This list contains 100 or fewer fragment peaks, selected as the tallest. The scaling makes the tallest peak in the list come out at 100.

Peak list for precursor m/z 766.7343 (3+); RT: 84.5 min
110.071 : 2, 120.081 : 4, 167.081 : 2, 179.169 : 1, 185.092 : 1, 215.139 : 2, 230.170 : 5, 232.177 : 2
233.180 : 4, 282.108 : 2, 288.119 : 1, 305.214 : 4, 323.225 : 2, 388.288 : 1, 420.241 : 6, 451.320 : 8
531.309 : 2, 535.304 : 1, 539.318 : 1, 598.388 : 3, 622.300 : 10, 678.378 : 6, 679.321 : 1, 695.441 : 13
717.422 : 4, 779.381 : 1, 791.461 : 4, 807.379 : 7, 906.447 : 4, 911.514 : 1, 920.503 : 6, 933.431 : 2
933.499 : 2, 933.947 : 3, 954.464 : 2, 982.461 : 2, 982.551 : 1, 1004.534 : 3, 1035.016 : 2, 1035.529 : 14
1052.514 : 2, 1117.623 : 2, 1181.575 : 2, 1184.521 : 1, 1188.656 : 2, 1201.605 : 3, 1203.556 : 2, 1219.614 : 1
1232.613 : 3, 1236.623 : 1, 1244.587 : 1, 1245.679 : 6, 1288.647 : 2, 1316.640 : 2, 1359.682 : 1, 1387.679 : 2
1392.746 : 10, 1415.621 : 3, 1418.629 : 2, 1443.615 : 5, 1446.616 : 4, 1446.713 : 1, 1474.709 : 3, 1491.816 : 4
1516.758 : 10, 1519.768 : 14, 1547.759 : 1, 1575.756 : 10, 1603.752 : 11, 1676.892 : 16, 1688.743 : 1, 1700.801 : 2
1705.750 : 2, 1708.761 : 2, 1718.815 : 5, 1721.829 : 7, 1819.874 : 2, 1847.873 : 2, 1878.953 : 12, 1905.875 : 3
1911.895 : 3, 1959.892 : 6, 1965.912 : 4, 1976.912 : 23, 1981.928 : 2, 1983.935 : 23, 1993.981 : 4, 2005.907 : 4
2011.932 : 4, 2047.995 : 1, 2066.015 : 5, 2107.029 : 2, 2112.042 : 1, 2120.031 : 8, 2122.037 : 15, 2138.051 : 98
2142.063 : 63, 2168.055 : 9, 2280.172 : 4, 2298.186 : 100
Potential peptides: unassigned

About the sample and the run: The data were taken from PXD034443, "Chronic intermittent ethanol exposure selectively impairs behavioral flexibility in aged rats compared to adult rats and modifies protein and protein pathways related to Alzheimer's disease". The sample was sourced from Rattus norvegicus. Recorded for this sample: material: hippocampus; time: aged (70 weeks old at start); tmt mix: ethanol gavage and water gavage rats; fraction: 24. The digestion used trypsin. MS used: Q Exactive HF.